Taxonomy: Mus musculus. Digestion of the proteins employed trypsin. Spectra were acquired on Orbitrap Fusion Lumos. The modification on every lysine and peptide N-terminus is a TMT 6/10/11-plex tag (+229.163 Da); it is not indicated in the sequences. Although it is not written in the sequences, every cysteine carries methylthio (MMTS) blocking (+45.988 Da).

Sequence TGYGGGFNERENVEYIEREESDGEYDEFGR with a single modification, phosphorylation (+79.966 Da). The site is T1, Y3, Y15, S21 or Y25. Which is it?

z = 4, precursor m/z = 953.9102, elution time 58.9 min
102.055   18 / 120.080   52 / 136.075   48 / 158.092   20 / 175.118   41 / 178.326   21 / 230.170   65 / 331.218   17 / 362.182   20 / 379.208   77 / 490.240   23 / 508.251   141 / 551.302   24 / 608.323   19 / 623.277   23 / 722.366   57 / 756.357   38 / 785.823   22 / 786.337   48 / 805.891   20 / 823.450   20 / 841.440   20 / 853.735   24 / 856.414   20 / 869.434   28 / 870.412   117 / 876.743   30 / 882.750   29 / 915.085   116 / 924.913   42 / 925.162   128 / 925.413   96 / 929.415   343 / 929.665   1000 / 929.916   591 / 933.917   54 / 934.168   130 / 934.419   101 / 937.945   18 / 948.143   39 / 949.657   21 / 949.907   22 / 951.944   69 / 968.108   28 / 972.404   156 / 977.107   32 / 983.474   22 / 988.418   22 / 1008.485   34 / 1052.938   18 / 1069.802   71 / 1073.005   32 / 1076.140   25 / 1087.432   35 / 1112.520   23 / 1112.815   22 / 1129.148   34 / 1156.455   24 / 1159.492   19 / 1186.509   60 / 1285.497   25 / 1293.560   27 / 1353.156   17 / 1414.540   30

S21 carries the modification: TGYGGGFNERENVEYIEREES(ph)DGEYDEFGR. Supporting ion data: y6+ at 786.337, y8+ at 972.404 and y9+ at 1087.432. Fit: S21, not Y25. Compatible with b15++ at 951.944, b16++ at 1008.485 and b17++ at 1073.005: S21. Not compatible: Y15. It is S21, and not Y3, that fits b6+ at 722.366, b14++ at 870.412 and b15++ at 951.944.

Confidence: 0.99
Identified fragments: 929.67: p-H3PO4++++ isotope, 929.92: p-H3PO4++++ 2nd isotope, 929.42: p-H3PO4++++, 972.40: y8+, 508.25: y4+, 870.41: b14++, 379.21: y3+, 951.94: b15++, 230.17: whole tag, 722.37: b6+, 120.08: Imm-F, 786.34: y6+, 136.08: Imm-Y, 175.12: y1+, 756.36: b12++, 1087.43: y9+, 1008.49: b16++, 1073.01: b17++, 1414.54: y12-H3PO4+, 869.43: b7+, 1285.50: y11-H3PO4+, 853.74: b20+++, 1156.46: y10-H3PO4+, 551.30: b3+, 490.24: y4-H2O+, 623.28: y5+, 1112.52: b9+, 988.42: y16-H3PO4++, 785.82: y13-H3PO4++, 983.47: b8+, 949.91: p-NH3++++ isotope, 949.66: p-NH3++++, 362.18: y3-NH3+, 841.44: a7+, 805.89: b13++, 158.09: y1-NH3+, 608.32: b4+, 1159.49: y19-H3PO4++, 102.06: Imm-E, 1052.94: y17-H3PO4++, 331.22: b1+